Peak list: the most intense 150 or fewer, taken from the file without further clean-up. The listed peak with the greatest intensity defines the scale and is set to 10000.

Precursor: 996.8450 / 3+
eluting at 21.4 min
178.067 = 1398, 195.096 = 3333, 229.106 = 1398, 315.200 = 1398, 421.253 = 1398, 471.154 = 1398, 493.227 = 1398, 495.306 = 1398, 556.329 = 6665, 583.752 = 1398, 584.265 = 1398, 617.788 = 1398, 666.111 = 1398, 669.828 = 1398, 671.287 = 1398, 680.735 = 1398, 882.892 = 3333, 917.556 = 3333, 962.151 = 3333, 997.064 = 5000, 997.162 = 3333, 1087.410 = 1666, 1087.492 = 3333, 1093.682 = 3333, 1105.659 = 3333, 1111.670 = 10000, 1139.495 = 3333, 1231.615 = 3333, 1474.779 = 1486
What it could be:
  GHNQFNNQFGPGGPSPAGIPPHIGPVVPAK, 60%
Fragment annotation: y11 (1111.670) | y11 2+ (556.329) | b18 2+ (882.892) | y9 (917.556) | b9 (1087.492) | y3 (315.200) | b5 (584.265)

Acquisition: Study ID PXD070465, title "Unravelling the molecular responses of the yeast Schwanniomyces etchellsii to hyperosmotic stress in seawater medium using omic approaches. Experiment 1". Sample conditions: organism: Schwanniomyces etchellsii; strain: CECT 11406; material: yeast cells. The digest was prepared with trypsin. The peptides were measured on TripleTOF 6600+.